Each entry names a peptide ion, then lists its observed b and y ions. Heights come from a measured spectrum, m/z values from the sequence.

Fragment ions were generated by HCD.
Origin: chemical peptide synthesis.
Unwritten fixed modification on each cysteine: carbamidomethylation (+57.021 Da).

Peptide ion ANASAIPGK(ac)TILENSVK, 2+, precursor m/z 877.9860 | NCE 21
mz: 344.156, int: 2 <b4>
mz: 415.194, int: 12 <b5>
mz: 528.278, int: 30 <b6>
mz: 576.299, int: 2 <y5>
mz: 614.351, int: 11 <y11++>
mz: 670.893, int: 5 <y12++>
mz: 852.457, int: 2 <b9>
mz: 903.515, int: 3 <y8>
mz: 1130.642, int: 3 <y10>
mz: 1227.694, int: 100 <y11>
mz: 1340.778, int: 7 <y12>
mz: 1411.816, int: 2 <y13>

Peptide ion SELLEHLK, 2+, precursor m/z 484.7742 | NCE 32
mz: 147.113, int: 9 <y1>
mz: 217.082, int: 98 <b2>
mz: 260.197, int: 12 <y2>
mz: 320.195, int: 3 <y5++>
mz: 330.166, int: 20 <b3>
mz: 376.737, int: 14 <y6++>
mz: 397.256, int: 33 <y3>
mz: 441.258, int: 3 <y7++>
mz: 443.250, int: 2 <b4>
mz: 526.298, int: 41 <y4>
mz: 639.382, int: 75 <y5>
mz: 709.352, int: 3 <b6>
mz: 752.466, int: 100 <y6>
mz: 822.436, int: 2 <b7>
mz: 881.509, int: 5 <y7>

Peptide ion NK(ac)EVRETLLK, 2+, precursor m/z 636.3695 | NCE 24
mz: 147.113, int: 58 <y1>
mz: 260.197, int: 41 <y2>
mz: 285.156, int: 17 <b2>
mz: 450.233, int: 11 <b7++>
mz: 474.329, int: 17 <y4>
mz: 506.775, int: 37 <b8++>
mz: 563.317, int: 18 <b9++>
mz: 798.410, int: 20 <b6>
mz: 858.541, int: 10 <y7>
mz: 899.458, int: 18 <b7>
mz: 987.583, int: 22 <y8>
mz: 1012.542, int: 65 <b8>
mz: 1125.626, int: 100 <b9>

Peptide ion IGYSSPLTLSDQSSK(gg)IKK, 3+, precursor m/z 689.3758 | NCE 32
mz: 147.113, int: 19 <y1>
mz: 171.113, int: 23 <b2>
mz: 275.208, int: 15 <y2>
mz: 334.176, int: 5 <b3>
mz: 388.292, int: 7 <y3>
mz: 508.240, int: 4 <b5>
mz: 567.809, int: 7 <y9++>
mz: 624.351, int: 6 <y10++>
mz: 630.430, int: 5 <y4>
mz: 674.875, int: 32 <y11++>
mz: 717.462, int: 10 <y5>
mz: 731.417, int: 11 <y12++>
mz: 779.944, int: 100 <y13++>
mz: 804.494, int: 12 <y6>
mz: 823.460, int: 39 <y14++>
mz: 866.976, int: 29 <y15++>
mz: 932.552, int: 16 <y7>
mz: 948.507, int: 10 <y16++>
mz: 977.018, int: 41 <y17++>
mz: 1047.579, int: 20 <y8>
mz: 1134.611, int: 63 <y9>
mz: 1247.695, int: 30 <y10>
mz: 1348.743, int: 37 <y11>
mz: 1461.827, int: 4 <y12>
mz: 1558.880, int: 12 <y13>

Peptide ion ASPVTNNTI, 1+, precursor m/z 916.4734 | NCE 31
mz: 233.150, int: 10 <y2>
mz: 256.129, int: 19 <b3>
mz: 347.193, int: 15 <y3>
mz: 355.198, int: 28 <b4>
mz: 456.245, int: 22 <b5>
mz: 461.235, int: 10 <y4>
mz: 562.283, int: 27 <y5>
mz: 570.288, int: 14 <b6>
mz: 684.331, int: 8 <b7>
mz: 758.404, int: 100 <y7>
mz: 785.379, int: 16 <b8>

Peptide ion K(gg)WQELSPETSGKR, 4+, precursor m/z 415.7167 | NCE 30
mz: 175.119, int: 15 <y1>
mz: 215.116, int: 6 <b2++>
mz: 224.137, int: 1 <y4++>
mz: 258.808, int: 7 <y7+++>
mz: 274.661, int: 3 <y5++>
mz: 279.145, int: 2 <b3++>
mz: 287.819, int: 3 <y8+++>
mz: 303.214, int: 2 <y2>
mz: 339.182, int: 4 <y6++>
mz: 360.235, int: 7 <y3>
mz: 387.709, int: 100 <y7++>
mz: 429.224, int: 14 <b2>
mz: 431.225, int: 58 <y8++>
mz: 447.267, int: 15 <y4>
mz: 487.767, int: 7 <y9++>
mz: 548.315, int: 44 <y5>
mz: 552.288, int: 8 <y10++>
mz: 557.283, int: 14 <b3>
mz: 677.358, int: 35 <y6>
mz: 686.326, int: 17 <b4>
mz: 774.410, int: 35 <y7>
mz: 799.410, int: 3 <b5>
mz: 861.442, int: 13 <y8>
mz: 974.527, int: 2 <y9>

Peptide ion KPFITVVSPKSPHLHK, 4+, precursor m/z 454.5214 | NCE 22
mz: 344.198, int: 13 <y9+++>
mz: 377.221, int: 20 <y10+++>
mz: 472.277, int: 67 <y8++>
mz: 486.307, int: 13 <b4>
mz: 515.793, int: 93 <y9++>
mz: 556.991, int: 27 <b15+++>
mz: 562.995, int: 100 <y15+++>
mz: 565.327, int: 67 <y10++>
mz: 587.355, int: 33 <b5>
mz: 614.862, int: 13 <y11++>
mz: 665.385, int: 13 <y12++>
mz: 686.424, int: 53 <b6>
mz: 721.928, int: 7 <y13++>
mz: 785.492, int: 7 <b7>

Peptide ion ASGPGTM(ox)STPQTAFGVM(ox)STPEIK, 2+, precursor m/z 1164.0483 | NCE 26
mz: 147.113, int: 2 <y1>
mz: 260.197, int: 9 <y2>
mz: 313.151, int: 3 <b4>
mz: 471.220, int: 6 <b6>
mz: 486.292, int: 65 <y4>
mz: 587.340, int: 9 <y5>
mz: 618.255, int: 12 <b7>
mz: 674.372, int: 13 <y6>
mz: 705.287, int: 6 <b8>
mz: 806.335, int: 32 <b9>
mz: 821.407, int: 23 <y7>
mz: 920.476, int: 5 <y8>
mz: 928.942, int: 2 <y17++>
mz: 977.497, int: 30 <y9>
mz: 979.466, int: 3 <y18++>
mz: 1031.446, int: 5 <b11>
mz: 1056.503, int: 44 <y20++>
mz: 1085.014, int: 62 <y21++>
mz: 1124.566, int: 26 <y10>
mz: 1128.530, int: 6 <y22++>
mz: 1195.603, int: 16 <y11>
mz: 1203.531, int: 7 <b13>
mz: 1296.650, int: 14 <y12>
mz: 1350.599, int: 8 <b14>
mz: 1424.709, int: 3 <y13>
mz: 1506.689, int: 6 <b16>
mz: 1521.762, int: 100 <y14>
mz: 1622.809, int: 11 <y15>
mz: 1709.841, int: 14 <y16>
mz: 1841.804, int: 5 <b19>
mz: 1856.877, int: 4 <y17>